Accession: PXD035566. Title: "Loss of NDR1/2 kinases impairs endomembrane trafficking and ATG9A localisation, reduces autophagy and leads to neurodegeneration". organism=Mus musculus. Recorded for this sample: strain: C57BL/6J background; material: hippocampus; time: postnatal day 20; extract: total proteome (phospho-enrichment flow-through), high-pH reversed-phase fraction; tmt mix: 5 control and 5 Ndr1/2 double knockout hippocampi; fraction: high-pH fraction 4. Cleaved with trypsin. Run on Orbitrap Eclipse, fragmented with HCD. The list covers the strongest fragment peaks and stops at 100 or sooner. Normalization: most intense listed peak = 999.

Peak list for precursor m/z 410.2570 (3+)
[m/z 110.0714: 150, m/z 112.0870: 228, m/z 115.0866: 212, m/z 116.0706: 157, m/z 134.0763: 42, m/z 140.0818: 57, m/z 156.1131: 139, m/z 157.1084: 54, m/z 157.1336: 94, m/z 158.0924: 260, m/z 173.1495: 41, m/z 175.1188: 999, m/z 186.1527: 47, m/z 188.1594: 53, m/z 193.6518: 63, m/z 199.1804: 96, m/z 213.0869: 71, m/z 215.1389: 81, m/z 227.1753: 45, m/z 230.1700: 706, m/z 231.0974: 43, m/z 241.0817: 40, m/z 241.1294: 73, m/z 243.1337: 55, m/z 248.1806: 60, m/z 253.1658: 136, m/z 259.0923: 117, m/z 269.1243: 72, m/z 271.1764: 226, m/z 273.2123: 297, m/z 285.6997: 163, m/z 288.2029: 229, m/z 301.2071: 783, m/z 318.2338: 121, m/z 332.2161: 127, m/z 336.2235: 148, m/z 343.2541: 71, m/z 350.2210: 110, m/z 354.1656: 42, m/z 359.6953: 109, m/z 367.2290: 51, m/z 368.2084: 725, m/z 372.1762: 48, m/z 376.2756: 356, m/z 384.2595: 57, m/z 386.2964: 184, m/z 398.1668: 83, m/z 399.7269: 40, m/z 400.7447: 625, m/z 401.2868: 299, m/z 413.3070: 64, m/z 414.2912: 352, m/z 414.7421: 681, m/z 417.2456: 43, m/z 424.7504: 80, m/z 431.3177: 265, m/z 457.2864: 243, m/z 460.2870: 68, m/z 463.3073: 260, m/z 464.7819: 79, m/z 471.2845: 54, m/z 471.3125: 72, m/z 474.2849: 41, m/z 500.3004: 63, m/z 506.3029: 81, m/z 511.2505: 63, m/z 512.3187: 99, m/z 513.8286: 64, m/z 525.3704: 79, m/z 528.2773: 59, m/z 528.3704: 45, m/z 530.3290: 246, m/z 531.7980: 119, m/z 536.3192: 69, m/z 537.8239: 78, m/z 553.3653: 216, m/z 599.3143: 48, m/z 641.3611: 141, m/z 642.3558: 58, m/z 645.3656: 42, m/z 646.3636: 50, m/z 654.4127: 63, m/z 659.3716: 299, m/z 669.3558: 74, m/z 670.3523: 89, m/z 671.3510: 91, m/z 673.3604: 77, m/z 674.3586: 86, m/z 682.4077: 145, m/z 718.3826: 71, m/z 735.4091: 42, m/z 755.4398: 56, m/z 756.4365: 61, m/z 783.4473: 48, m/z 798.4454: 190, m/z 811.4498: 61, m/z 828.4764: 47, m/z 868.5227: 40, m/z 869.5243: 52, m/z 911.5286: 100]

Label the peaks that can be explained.
y1 = 175.1188, b1 = 301.2071, intact tag = 230.1700, b5 2+ = 414.7421, b2 = 414.2912, y3 = 401.2868, y5 = 659.3716, a1 = 273.2123, y1-NH3 = 158.0924, y4 = 530.3290, y2 = 288.2029, Imm-R-NH3 = 112.0870, y2-NH3 = 271.1764, b3-NH3 = 553.3653, y6-NH3 = 798.4454, a2 = 386.2964, b3 2+ = 285.6997, b4-NH3 = 682.4077, y5-H2O = 641.3611, internal EE = 259.0923, b4 2+ = 350.2210, y7-NH3 = 911.5286, y4-H2O = 512.3187, internal LL-CO = 199.1804, internal EL-CO = 215.1389, y7 2+ = 464.7819, b5-NH3 = 811.4498, internal IREE = 528.2773, y3-NH3 = 384.2595, internal EL = 243.1337, b6 2+ = 471.2845, y1-H2O = 157.1084, internal EEL = 372.1762, b5 = 828.4764, internal LL = 227.1753, internal EE-CO = 231.0974, internal EEL-H2O = 354.1656, internal EE-H2O = 241.0817, y6-NH3 2+ = 399.7269

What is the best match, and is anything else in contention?
[+229.1629]-AIREELLR
Certainty: almost certain, 99%